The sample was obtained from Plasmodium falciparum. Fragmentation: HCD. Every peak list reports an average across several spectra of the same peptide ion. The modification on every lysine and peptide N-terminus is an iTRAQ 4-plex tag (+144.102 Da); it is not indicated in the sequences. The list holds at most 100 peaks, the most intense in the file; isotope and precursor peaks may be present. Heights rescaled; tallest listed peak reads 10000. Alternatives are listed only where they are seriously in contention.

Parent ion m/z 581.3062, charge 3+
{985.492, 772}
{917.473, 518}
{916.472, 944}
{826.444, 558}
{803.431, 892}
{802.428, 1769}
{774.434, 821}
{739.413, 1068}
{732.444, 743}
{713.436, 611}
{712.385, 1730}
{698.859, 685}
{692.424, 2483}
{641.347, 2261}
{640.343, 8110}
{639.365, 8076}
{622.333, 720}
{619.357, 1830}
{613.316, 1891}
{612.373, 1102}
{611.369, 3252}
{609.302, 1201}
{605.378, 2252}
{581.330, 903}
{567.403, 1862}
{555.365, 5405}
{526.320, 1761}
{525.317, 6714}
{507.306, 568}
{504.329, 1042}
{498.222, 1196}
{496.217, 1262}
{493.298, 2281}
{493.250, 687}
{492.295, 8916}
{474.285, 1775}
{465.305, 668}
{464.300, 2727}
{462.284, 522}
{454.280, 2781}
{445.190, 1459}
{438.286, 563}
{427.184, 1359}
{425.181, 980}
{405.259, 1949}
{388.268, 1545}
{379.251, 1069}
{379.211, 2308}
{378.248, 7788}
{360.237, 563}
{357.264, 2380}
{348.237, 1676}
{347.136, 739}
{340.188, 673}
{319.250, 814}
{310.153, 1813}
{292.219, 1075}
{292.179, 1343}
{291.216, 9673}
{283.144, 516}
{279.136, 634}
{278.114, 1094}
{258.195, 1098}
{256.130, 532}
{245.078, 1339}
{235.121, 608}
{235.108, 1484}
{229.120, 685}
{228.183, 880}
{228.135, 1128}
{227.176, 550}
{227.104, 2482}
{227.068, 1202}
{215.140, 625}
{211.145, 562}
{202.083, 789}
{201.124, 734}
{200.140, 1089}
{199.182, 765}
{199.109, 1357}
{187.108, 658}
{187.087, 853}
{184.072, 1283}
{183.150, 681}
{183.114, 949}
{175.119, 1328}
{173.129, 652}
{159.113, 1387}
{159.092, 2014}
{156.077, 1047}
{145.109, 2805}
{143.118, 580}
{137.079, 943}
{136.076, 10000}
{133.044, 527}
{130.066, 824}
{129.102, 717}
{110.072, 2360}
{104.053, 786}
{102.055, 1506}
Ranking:
1. FSLFYNSVDFSK, probability 0.99
PTMs: only the fixed ones; Theoretical neutral mass: 1740.8967 Da; Share of listed intensity explained: 59%; Residues the ladder does not order: none
Assignments: 291.216 y1, 378.248 y2, 525.317 y3, 640.343 y4, 739.413 y5, 826.444 y6, 292.179 b1, 379.211 b2, 492.295 b3, 639.365 b4, 802.428 b5, 916.472 b6, 360.237 y2-18, 507.306 y3-18, 622.333 y4-18, 474.285 b3-18, 985.492 b7-18, 464.300 a3, 611.369 a4, 774.434 a5, 159.113 int(SV-28), 173.129 int(SL-28), 183.114 int(SL-18), 184.072 int(NS-18), 187.108 int(SV), 201.124 int(SL), 202.083 int(NS), 235.108 int(FS), 278.114 int(YN), 425.181 int(FYN), 136.076 Y immonium, 145.109 tag ion, 137.079 Y immonium isotope, 292.219 y1 isotope, 379.251 y2 isotope, 465.305 a3 isotope, 493.298 b3 isotope, 526.320 y3 isotope, 612.373 a4 isotope, 641.347 y4 isotope, 803.431 b5 isotope, 917.473 b6 isotope